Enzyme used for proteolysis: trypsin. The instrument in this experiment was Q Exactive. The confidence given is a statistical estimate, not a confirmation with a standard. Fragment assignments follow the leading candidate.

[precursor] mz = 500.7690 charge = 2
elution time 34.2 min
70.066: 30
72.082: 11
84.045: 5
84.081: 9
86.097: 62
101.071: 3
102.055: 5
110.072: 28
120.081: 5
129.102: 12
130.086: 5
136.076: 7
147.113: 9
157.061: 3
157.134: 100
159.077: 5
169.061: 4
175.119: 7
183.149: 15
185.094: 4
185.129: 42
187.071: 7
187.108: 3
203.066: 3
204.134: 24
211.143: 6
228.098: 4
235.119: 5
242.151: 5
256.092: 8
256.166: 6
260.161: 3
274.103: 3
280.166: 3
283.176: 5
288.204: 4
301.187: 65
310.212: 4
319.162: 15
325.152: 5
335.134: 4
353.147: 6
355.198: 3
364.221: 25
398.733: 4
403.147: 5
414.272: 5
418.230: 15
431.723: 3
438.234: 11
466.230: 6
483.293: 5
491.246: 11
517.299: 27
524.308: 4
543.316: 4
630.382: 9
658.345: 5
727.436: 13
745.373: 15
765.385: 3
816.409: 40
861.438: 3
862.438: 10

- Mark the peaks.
  147.113: y1 +K
204.134: y2 +G
301.187: y3 +P
414.272: y4 +L
543.316: y5 +E
658.345: y6 +D
745.373: y7 +S
816.409: y8 +A
185.129: b2 +AI
256.166: b3 +A
129.102: y1-H2O
130.086: y1-NH3
187.108: y2-NH3
283.176: y3-H2O
157.134: a2
159.077: int. AS
183.149: int. LP-CO
203.066: int. SD
211.143: int. LP
256.092: int. ASD-H2O
274.103: int. ASD
403.147: int. ASDE
70.066: imm. P
84.045: imm. E-H2O
84.081: imm. K-NH3
86.097: imm. L/I
102.055: imm. E

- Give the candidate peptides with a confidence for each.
  AIASDELPGK
Posterior probability: 99%
Close rivals: n/a

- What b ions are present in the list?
  b2 and b3.

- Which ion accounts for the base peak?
  The peak at m/z 157.134 is assigned to a2, which represents the first 2 residues (AI), charge 1+, minus CO.